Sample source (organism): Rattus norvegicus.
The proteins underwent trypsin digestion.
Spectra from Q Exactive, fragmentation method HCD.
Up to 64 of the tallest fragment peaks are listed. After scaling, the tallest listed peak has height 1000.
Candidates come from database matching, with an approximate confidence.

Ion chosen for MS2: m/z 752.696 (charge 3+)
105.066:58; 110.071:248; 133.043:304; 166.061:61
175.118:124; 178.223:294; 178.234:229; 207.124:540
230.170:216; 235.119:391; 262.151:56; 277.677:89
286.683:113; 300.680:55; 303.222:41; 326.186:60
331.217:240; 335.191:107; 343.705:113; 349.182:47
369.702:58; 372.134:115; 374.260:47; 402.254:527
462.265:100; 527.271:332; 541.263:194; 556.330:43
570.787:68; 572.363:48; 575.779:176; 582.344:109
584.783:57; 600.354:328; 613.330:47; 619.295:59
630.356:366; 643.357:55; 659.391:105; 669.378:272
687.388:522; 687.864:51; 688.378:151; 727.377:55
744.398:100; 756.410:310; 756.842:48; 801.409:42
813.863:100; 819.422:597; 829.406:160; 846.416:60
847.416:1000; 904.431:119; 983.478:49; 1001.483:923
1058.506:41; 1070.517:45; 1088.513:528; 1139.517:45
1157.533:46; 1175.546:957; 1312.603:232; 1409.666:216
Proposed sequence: [+229.1629]-TAPTSC[+57.0215]PHSSPC[+57.0215]NPALSSR
ID confidence: 99%
Monoisotopic mass: 2255.0626 Da | Bond coverage: 16 of 18 | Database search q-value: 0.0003 | Species: Rattus norvegicus | Observed mass: 2255.066 Da | Residues whose order the peaks leave open: P3-T4, P14-A15
Fragment matches: y_1 175.118, y_2 262.151, y_3 349.182, y_4 462.265, y_6 630.356, y_7 744.398, y_8 904.431, y_9 1001.483, y_10 1088.513, y_11 1175.546, y_12 1312.603, y_13 1409.666, b_1 331.217, b_2 402.254, b_4 600.354, b_5 687.388, b_6 847.416, b_8^2+ 541.263, b_9^2+ 584.783, b_12^2+ 756.842, b_13^2+ 813.863, y_6-17 613.330, y_7-17 727.377, y_9-18 983.478, y_11-18 1157.533, b_4-18 582.344, b_5-18 669.378, b_6-18 829.406, b_9-18^2+ 575.779, b_10-18^2+ 619.295, a_1 303.222, a_2 374.260, a_4 572.363, a_5 659.391, a_6 819.422, internal PH-28 207.124, internal PH 235.119, internal PC[+57.0215]N 372.134, imm(H) 110.071, imm(C(cam)) 133.043, tag ion 230.170